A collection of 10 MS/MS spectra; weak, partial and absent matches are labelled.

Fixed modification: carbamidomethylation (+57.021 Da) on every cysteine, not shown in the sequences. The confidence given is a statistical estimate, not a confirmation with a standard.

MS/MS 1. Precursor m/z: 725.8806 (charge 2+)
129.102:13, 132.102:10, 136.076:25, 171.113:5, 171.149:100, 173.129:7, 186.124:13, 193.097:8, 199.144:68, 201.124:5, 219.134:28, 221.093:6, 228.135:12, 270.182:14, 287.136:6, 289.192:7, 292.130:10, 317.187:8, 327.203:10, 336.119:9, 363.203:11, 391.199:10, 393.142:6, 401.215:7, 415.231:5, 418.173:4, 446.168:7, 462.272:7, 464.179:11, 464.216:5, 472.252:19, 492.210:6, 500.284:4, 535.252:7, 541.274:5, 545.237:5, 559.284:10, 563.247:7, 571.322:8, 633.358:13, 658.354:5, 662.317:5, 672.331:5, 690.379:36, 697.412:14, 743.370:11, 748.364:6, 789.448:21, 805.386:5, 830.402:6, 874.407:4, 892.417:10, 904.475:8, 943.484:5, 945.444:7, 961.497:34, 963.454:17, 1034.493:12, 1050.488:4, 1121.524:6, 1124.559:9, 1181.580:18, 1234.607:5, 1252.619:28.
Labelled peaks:
  132.10 y1 +L
  219.13 y2 +S
  633.36 y7
  690.38 y8 +G
  789.45 y9 +V
  904.48 y10 +D
  961.50 y11 +G
  1124.56 y12 +Y
  1181.58 y13 +G
  1252.62 y14 +A
  199.14 b2 +VV
  270.18 b3 +A
  327.20 b4 +G
  662.32 b7 +YGD
  201.12 y2-18
  943.48 y11-18
  1234.61 y14-18
  472.25 b5-18
  743.37 b8-18
  171.15 a2
  171.11 VA internal
  186.12 GK internal
  193.10 GY-28 internal
  221.09 GY internal
  228.14 VAG internal
  287.14 GSAA internal
  292.13 AGY internal
  336.12 YGD internal
  391.20 VAGY internal
  393.14 GYGD internal
  136.08 Y immonium
Putative peptide: VVAGYGDVGKGSAASL
Chance of being right: 99%
Theoretical neutral mass: 1449.7464 Da
Bond coverage: 10 of 15
Organism: Caenorhabditis elegans
Precursor neutral mass: 1449.747 Da

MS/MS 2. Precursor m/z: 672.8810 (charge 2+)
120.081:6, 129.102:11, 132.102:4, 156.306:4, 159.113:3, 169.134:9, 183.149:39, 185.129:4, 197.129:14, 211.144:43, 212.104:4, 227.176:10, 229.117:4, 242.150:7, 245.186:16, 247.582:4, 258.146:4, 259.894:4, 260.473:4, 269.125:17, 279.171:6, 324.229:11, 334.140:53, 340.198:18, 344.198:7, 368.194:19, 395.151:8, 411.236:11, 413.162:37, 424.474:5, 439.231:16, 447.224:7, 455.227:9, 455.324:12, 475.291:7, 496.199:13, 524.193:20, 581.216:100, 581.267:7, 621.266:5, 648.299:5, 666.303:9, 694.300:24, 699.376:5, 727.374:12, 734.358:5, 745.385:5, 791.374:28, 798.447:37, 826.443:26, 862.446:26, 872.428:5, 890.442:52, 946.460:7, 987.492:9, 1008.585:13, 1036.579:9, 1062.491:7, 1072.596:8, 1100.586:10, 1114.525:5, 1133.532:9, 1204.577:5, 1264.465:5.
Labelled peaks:
  132.10 y1 +L
  245.19 y2 +L
  455.32 y4 +PI
  621.27 b5
  734.36 b6 +I
  791.37 b7 +G
  890.44 b8 +V
  987.49 b9 +P
  1100.59 b10 +I
  227.18 y2-18
  727.37 b7-64
  826.44 b8-64
  872.43 b8-18
  1036.58 b10-64
  862.45 a8
Putative peptide: RM[Oxidation]TDTIGVPILL
Chance of being right: 99%
Theoretical neutral mass: 1343.7483 Da
Bond coverage: 7 of 11
Organism: Caenorhabditis elegans
Precursor neutral mass: 1343.747 Da

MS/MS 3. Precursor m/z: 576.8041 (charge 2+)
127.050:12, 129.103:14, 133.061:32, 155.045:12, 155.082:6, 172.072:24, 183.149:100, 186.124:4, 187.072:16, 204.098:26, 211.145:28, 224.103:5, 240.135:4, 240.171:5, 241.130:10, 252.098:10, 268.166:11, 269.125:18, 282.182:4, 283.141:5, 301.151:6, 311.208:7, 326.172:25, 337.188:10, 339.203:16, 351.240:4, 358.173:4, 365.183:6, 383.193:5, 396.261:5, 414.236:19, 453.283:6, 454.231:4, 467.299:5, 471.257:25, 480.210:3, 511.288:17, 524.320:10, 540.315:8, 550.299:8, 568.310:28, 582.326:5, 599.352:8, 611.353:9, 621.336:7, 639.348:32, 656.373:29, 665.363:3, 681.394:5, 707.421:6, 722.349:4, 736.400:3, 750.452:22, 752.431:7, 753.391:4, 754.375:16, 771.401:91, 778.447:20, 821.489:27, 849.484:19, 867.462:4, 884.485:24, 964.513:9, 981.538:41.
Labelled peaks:
  133.06 y1 +N
  204.10 y2 +A
  414.24 y4 +PI
  471.26 y5 +G
  599.35 y6 +K
  656.37 y7 +G
  771.40 y8 +D
  884.49 y9 +I
  981.54 y10 +P
  172.07 b2 +GN
  269.13 b3 +P
  187.07 y2-17
  454.23 y5-17
  582.33 y6-17
  639.35 y7-17
  753.39 y8-18
  754.38 y8-17
  867.46 y9-17
  964.51 y10-17
  155.05 b2-17
  252.10 b3-17
  365.18 b4-17
  480.21 b5-17
  722.35 b8-17
  241.13 a3
  155.08 GP internal
  183.15 PI-28 internal
  186.12 GK internal
  211.15 PI internal
  268.17 GPI internal
  282.18 PIA internal
  301.15 DGK internal
  326.17 PID internal
  339.20 GPIA internal
  358.17 DGKG internal
  383.19 PIDG internal
  396.26 KGPI internal
  511.29 PIDGK internal
  568.31 PIDGKG internal
Putative peptide: GNPIDGKGPIAN
Chance of being right: 99%
Theoretical neutral mass: 1151.5935 Da
Bond coverage: 9 of 11
Organism: Caenorhabditis elegans
Precursor neutral mass: 1151.594 Da

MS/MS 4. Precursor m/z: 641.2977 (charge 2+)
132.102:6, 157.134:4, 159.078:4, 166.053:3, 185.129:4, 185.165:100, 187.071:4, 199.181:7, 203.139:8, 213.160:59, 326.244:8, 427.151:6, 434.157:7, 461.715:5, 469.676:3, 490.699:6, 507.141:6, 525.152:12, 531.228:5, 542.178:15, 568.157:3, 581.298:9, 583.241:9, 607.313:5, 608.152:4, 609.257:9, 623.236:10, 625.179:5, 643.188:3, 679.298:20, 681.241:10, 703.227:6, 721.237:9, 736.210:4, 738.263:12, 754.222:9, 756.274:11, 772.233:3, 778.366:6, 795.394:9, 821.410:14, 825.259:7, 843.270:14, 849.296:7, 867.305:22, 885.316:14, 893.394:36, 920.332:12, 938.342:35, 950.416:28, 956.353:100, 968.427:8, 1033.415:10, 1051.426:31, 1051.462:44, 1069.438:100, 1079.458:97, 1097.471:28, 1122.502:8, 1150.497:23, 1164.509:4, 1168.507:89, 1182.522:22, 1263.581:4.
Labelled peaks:
  132.10 y1 +L
  203.14 y2 +A
  756.27 y7
  885.32 y8 +E
  956.35 y9 +A
  1069.44 y10 +I
  1182.52 y11 +I
  213.16 b2 +VI
  326.24 b3 +I
  679.30 b6 +AED[Cation:Ca]
  778.37 b7 +V
  893.39 b8 +D
  950.42 b9 +G
  1079.46 b10 +E
  1150.50 b11 +A
  185.13 y2-18
  738.26 y7-18
  867.31 y8-18
  938.34 y9-18
  1051.43 y10-18
  1164.51 y11-18
  185.17 a2
  1051.46 a10
  1122.50 a11
  159.08 GE-28 internal
  187.07 GE internal
Putative peptide: VIIAEDVDGEAL and a calcium ion in place of two protons (+37.947 Da), position not fixed by the fragments
Chance of being right: 90%
Precursor neutral mass: 1280.581 Da

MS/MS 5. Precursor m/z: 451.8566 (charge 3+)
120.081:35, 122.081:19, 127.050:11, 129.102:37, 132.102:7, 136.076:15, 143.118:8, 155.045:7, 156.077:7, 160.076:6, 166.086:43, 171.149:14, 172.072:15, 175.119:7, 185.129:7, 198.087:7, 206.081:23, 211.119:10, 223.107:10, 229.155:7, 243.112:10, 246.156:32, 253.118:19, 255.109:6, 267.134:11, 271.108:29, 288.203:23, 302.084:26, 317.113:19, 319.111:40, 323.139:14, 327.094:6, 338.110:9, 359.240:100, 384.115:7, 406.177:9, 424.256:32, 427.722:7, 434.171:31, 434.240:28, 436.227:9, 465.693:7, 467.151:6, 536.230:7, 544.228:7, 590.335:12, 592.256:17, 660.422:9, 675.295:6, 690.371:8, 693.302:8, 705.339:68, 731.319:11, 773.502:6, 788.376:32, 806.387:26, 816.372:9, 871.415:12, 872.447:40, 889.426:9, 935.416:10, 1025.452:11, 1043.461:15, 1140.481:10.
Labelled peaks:
  166.09 y1 +F
  223.11 y2 +G
  155.05 b2-18
  327.09 b5-17
  384.12 b6-17
  120.08 F immonium
Putative peptide: N[Deamidated]GGGGGGGGM[Oxidation]NVGAAGF
Chance of being right: 25%
Also possible: NGGGGGGGGM[Oxidation]N[Deamidated]VGAAGF 15%
Precursor neutral mass: 1352.548 Da

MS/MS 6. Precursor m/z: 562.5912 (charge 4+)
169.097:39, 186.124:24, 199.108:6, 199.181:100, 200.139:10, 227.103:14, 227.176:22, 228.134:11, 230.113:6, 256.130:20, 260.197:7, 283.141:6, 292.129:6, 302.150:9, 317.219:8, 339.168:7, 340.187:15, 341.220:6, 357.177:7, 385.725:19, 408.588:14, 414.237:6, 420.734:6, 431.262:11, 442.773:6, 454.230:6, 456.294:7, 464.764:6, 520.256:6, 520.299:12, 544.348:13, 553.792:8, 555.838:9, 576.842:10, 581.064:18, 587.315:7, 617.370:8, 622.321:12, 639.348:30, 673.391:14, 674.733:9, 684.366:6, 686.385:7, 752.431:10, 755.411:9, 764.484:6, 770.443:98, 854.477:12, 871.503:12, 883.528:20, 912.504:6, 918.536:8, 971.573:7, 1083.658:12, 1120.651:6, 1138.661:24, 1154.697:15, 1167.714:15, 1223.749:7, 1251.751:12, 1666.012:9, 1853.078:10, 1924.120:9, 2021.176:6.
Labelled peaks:
  260.20 y2 +KL
  317.22 y3 +G
  431.26 y4 +N
  544.35 y5 +L
  673.39 y6 +E
  770.44 y7 +P
  385.73 y7^2
  883.53 y8 +I
  1167.71 y11 +GKV
  1853.08 y19
  1924.12 y20 +A
  2021.18 y21 +P
  227.18 b2 +II
  414.24 y4-17
  752.43 y7-18
  918.54 y19-17^2
  199.18 a2
  169.10 PA internal
  186.12 GK internal
  199.11 PE-28 internal
  200.14 AK internal
  227.10 PE internal
  228.13 LN internal
  230.11 TGA internal
  256.13 PAS internal
  339.17 ELN-18 internal
  340.19 IPE internal
  357.18 ELN internal
  454.23 PELN internal
  639.35 PELNGK internal
Putative peptide: IIPASTGAAKAVGKVIPELNGKL
Chance of being right: 99%
Theoretical neutral mass: 2246.3362 Da
Bond coverage: 11 of 22
Precursor neutral mass: 2246.336 Da

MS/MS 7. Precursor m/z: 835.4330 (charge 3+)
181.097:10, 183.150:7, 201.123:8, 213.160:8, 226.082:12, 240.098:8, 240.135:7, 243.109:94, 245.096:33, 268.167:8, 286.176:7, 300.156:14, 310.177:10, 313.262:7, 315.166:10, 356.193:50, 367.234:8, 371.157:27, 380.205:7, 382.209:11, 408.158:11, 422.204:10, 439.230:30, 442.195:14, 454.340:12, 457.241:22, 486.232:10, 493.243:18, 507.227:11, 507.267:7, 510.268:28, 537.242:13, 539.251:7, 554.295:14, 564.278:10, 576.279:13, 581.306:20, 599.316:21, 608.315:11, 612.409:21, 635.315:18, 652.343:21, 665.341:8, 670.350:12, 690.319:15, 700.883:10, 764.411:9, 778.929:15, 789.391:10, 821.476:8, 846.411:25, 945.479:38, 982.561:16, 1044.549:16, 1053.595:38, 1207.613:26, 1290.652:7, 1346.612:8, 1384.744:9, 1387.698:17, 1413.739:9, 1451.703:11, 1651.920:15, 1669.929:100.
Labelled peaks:
  310.18 y2 +KY
  576.28 y4 +HE
  690.32 y5 +N
  789.39 y6 +V
  846.41 y7 +G
  945.48 y8 +V
  1044.55 y9 +V
  1207.61 y10 +Y
  1451.70 y12 +PM[Oxidation]
  454.34 b4
  612.41 b6 +SA
  982.56 b10
  1053.60 b11 +A
  1290.65 y11-64
  1387.70 y12-64
  313.26 a3
  371.16 PSAD internal
  408.16 PM[Oxidation]Y internal
  442.20 PSADA internal
  507.23 PM[Oxidation]YV internal
  539.25 PSADAP internal
Putative peptide: KVIISAPSADAPM[Oxidation]YVVGVNHEKY
Chance of being right: 99%
Theoretical neutral mass: 2503.2781 Da
Bond coverage: 12 of 22
Precursor neutral mass: 2503.277 Da

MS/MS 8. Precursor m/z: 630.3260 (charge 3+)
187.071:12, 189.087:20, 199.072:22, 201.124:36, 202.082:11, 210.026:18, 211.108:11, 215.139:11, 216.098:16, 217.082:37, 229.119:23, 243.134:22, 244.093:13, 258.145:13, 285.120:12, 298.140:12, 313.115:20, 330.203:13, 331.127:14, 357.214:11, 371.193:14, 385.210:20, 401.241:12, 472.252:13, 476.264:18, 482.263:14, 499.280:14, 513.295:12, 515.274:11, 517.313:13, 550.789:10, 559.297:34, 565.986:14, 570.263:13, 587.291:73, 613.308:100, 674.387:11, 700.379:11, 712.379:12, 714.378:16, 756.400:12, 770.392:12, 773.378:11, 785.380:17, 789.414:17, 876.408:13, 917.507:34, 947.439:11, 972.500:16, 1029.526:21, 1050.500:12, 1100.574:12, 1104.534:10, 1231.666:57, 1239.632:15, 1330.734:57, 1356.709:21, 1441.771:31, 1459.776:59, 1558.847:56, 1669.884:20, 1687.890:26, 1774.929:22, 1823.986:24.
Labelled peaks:
  674.39 y6
  789.41 y7 +D
  917.51 y8 +K
  1231.67 y11 +GEK
  1330.73 y12 +V
  1459.78 y13 +E
  1558.85 y14 +V
  1687.89 y15 +E
  1774.93 y16 +S
  202.08 b3 +GGS
  331.13 b4 +E
  1100.57 b11
  550.79 b11^2
  1441.77 y13-18
  1669.88 y15-18
  313.12 b4-18
  385.21 VEVG internal
  472.25 DRVT internal
Putative peptide: GGSEVEVGEKKDRVTDAL
Chance of being right: 99%
Theoretical neutral mass: 1887.9538 Da
Bond coverage: 9 of 17
Precursor neutral mass: 1887.956 Da

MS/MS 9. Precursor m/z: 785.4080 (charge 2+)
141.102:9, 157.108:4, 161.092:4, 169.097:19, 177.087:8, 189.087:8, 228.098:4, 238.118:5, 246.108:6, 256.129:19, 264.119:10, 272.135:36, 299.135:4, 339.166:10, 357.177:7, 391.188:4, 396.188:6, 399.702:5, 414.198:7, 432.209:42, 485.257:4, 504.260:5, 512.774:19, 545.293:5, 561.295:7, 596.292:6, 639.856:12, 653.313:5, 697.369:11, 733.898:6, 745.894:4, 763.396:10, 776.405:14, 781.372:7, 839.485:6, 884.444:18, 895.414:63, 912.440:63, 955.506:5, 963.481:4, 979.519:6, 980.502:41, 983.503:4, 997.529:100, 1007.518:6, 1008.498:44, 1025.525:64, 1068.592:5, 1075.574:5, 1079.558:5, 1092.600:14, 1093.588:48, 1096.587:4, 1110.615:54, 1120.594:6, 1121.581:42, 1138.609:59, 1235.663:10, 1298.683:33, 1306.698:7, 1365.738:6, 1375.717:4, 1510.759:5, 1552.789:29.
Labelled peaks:
  177.09 y2 +TG
  264.12 y3 +S
  432.21 y5 +PA
  545.29 y6 +I
  1298.68 y14
  272.14 b2 +RD
  485.26 b4 +GR
  399.70 b8^2
  912.44 b9 +N
  1025.53 b10 +I
  1138.61 b11 +I
  1235.66 b12 +P
  1306.70 b13 +A
  697.37 b14^2 +S
  246.11 y3-18
  414.20 y5-18
  596.29 b6-17
  653.31 b7-17
  781.37 b8-17
  391.19 b8-17^2
  895.41 b9-17
  1007.52 b10-18
  1008.50 b10-17
  504.26 b10-18^2
  1120.59 b11-18
  1121.58 b11-17
  561.30 b11-17^2
  1375.72 b14-18
  884.44 a9
  997.53 a10
  1110.62 a11
  776.41 parent-18^2
  141.10 PA-28 internal
  161.09 ST-28 internal
  169.10 PA internal
  189.09 ST internal
  238.12 PAS-18 internal
  256.13 PAS internal
  357.18 PAST internal
Putative peptide: RDGRGAGQNIIPASTG
Chance of being right: 99%
Theoretical neutral mass: 1568.8019 Da
Bond coverage: 9 of 15
Precursor neutral mass: 1568.801 Da

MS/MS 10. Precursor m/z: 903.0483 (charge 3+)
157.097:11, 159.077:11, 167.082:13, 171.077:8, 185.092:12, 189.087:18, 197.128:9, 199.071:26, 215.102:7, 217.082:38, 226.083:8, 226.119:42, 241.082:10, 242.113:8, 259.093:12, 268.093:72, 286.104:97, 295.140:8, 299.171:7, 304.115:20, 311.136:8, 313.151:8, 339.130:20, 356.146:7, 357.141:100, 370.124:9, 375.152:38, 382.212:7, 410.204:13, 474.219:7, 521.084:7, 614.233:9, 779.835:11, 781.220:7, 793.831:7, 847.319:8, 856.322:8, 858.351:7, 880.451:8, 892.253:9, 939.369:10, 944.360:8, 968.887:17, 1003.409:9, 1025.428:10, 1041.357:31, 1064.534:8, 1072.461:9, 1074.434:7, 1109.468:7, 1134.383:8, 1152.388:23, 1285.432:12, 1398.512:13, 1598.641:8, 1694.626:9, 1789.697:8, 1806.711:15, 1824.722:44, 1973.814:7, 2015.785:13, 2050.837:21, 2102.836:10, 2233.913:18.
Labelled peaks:
  1003.41 y8
  1285.43 y10 +D[Cation:Ca]E
  1398.51 y11 +L
  1598.64 y13 +SI
  1824.72 y15 +PE
  2233.91 y19
  217.08 b2 +DT
  304.12 b3 +S
  375.15 b4 +A
  474.22 b5 +V
  1806.71 y15-18
  199.07 b2-18
  286.10 b3-18
  357.14 b4-18
  189.09 a2
  157.10 PS-28 internal
  159.08 SA internal
  167.08 PS-18 internal
  185.09 PS internal
  197.13 VP internal
  226.12 PQ internal
  241.08 EE-18 internal
  259.09 EE internal
  295.14 SPQ-18 internal
  313.15 SPQ internal
  356.15 EPE internal
  410.20 PSPQ internal
  614.23 PEEEE internal
Putative peptide: DTSAVPSPQPESILDEPEEEEEEL and a calcium ion in place of two protons (+37.947 Da), position not fixed by the fragments
Chance of being right: 40%
Precursor neutral mass: 2706.123 Da

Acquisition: Species: Caenorhabditis elegans. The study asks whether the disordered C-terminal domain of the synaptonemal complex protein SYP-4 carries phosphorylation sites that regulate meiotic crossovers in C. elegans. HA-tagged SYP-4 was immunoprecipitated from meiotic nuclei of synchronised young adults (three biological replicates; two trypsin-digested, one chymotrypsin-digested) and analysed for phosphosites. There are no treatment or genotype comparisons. The proteins underwent chymotrypsin digestion.